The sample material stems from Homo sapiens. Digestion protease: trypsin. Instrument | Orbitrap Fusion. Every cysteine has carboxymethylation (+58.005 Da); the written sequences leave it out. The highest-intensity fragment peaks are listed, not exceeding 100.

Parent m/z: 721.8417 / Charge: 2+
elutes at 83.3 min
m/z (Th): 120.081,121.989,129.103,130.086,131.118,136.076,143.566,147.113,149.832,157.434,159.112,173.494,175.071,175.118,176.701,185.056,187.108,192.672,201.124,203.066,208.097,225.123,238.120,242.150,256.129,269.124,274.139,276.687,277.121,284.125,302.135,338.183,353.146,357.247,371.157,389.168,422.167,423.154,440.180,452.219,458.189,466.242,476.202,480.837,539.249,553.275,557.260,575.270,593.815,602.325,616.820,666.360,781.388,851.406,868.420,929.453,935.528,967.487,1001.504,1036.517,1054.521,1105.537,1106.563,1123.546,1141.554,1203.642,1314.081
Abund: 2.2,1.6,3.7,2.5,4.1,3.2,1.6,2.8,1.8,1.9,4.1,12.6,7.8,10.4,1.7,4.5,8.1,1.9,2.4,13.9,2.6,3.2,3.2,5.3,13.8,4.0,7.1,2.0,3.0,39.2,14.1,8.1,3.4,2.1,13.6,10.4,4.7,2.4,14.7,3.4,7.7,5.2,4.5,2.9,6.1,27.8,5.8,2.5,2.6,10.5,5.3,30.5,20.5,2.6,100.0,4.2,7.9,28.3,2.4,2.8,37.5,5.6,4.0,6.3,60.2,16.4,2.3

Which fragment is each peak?
y7 (868.420); y10 (1141.554); b3-H2O (284.125); y9 (1054.521); y5 (666.360); y8 (967.487); y4 (553.275); y6 (781.388); b3 (302.135); b2 (203.066); b4-H2O (371.157); y1 (175.118); b4 (389.168); y2 (338.183); SV internal (187.108); a2 (175.071); b5-H2O (458.189); a3 (274.139); y10-H2O (1123.546); b6-H2O (557.260); y3 (466.242); b2-H2O (185.056); b5 (476.202); SV-CO internal (159.112); immonium Y (136.076); y9-H2O (1036.517); b6 (575.270); IS internal (201.124)

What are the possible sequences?
DSVSSVSDISQYR
How sure: confident

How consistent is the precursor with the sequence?
The computed m/z is 721.8415; the error is therefore +0.2 ppm.